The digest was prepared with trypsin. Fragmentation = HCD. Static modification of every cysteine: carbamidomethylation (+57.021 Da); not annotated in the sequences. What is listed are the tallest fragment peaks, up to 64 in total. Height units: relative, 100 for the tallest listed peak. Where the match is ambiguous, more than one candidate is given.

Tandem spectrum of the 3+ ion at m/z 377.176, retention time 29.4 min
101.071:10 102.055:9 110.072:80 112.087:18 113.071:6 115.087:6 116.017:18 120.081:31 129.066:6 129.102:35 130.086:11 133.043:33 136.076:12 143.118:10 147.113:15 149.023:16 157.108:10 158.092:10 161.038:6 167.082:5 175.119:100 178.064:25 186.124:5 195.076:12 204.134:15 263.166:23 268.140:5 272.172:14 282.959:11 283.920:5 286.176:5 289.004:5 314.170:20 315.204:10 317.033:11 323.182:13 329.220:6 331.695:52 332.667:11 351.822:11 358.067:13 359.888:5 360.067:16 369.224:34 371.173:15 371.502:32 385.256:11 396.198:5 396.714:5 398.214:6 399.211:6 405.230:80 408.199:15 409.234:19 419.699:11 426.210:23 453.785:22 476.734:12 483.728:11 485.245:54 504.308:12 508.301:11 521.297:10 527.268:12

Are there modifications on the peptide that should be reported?
No, none.

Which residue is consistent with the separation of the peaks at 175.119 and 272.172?
The spacing comes out at 97.053. That corresponds to proline (P), residue mass 97.053.

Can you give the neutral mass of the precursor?
Multiplying (m/z − 1.00728) by 3 gives a neutral mass of 1128.506 Da.

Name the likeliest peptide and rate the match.
CCFHRPPR [very strong]

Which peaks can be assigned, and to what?
| m/z | ion |
|---|---|
| 110.072 | imm. H |
| 112.087 | imm. R-NH3 |
| 120.081 | imm. F |
| 133.043 | a1+ |
| 157.108 | y1-H2O+ |
| 158.092 | y1-NH3+ |
| 175.119 | y1+ |
| 263.166 | y4++ |
| 272.172 | y2+ |
| 323.182 | y5-NH3++ |
| 331.695 | y5++ |
| 369.224 | y3+ |
| 371.173 | precursor-H2O+++ |
| 371.502 | precursor-NH3+++ |
| 396.714 | y6-NH3++ |
| 405.230 | y6++ |
| 476.734 | y7-NH3++ |
| 485.245 | y7++ |
| 508.301 | y4-NH3+ |

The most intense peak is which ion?
Identity of m/z 175.119: y1+ - the last residue (R), charge 1+.

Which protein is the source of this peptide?
Palmitoyltransferase ZDHHC19 (ZDHHC19, Q8WVZ1), residues 117 to 124.